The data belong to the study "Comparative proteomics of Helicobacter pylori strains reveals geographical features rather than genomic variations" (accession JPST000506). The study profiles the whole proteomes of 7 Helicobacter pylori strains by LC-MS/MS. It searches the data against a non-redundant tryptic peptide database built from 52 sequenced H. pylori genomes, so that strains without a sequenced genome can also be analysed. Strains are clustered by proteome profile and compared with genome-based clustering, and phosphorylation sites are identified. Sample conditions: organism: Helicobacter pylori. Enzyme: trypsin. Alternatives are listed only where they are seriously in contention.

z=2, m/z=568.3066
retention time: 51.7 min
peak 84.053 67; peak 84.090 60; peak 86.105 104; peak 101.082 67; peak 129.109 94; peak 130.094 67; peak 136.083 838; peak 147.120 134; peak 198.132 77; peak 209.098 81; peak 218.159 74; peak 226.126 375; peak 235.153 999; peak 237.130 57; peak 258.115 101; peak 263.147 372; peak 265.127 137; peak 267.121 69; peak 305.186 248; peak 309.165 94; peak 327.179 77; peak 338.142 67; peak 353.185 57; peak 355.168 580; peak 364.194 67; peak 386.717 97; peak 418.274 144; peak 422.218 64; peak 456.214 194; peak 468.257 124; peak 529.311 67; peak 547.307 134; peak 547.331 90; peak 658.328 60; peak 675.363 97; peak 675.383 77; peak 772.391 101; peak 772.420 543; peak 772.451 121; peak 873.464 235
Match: VYTPQEISAK
Probability: 0.99
PTMs: none | Chemical formula: C51H82N12O17 | Calculated mass: 1134.5921 Da | Precursor error: +5.8 ppm | Intensity explained: 20% | Cleavages seen: 5 of 9 | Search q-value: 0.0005 | Protein: Chaperone protein DnaK (dnaK, P55994) | Protein's organism: Helicobacter pylori
Labelled peaks:
y3: 305.186
y7^2+: 386.717
y5: 547.307
y6-17: 658.328
y6: 675.363
y7: 772.420
y8: 873.464